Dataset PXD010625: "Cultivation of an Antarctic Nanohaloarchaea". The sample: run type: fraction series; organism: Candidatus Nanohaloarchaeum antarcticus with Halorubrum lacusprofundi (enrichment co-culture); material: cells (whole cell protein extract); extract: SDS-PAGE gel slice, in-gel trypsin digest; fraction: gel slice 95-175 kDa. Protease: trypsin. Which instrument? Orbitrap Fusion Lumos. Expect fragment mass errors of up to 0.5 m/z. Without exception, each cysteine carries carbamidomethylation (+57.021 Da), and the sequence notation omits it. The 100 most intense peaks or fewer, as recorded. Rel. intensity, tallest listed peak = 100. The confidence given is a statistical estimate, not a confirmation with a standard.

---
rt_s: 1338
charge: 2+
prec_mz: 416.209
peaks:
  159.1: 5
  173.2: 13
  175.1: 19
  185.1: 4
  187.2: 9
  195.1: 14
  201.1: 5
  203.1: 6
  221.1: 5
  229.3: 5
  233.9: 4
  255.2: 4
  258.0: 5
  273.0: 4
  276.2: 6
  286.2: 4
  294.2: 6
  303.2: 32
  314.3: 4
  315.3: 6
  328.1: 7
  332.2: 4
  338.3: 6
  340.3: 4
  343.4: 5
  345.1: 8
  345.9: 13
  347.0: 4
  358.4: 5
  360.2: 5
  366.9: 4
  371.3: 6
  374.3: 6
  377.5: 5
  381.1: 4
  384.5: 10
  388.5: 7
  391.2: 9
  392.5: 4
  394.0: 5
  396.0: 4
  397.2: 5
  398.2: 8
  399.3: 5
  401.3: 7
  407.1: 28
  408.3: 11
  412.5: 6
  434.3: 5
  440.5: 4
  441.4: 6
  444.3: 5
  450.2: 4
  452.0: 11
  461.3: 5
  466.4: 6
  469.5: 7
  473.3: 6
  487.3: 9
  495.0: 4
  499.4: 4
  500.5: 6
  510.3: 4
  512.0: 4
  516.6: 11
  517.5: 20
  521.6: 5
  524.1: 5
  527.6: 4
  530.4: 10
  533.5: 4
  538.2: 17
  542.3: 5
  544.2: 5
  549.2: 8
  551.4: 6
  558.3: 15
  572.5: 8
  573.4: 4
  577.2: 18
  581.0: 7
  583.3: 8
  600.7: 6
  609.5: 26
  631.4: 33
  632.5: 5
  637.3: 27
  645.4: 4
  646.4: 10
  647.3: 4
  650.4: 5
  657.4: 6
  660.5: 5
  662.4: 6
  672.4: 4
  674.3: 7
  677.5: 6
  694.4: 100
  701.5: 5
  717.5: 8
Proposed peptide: HGVFTDR
Estimated confidence: 98%
Modifications: none | Molecular formula: C36H54N12O11 | Matched intensity: 27% | Cleavages seen: 6 of 6 | Neutral mass: 830.403 Da | Order not fixed by the main ion series: none
Ion assignments: {"175.1": "y1+", "195.1": "b2+", "276.2": "b3-H2O+", "294.2": "b3+", "391.2": "y3+", "407.1": "precursor-H2O++", "538.2": "y4+", "542.3": "b5+", "637.3": "y5+", "657.4": "b6+", "694.4": "y6+"}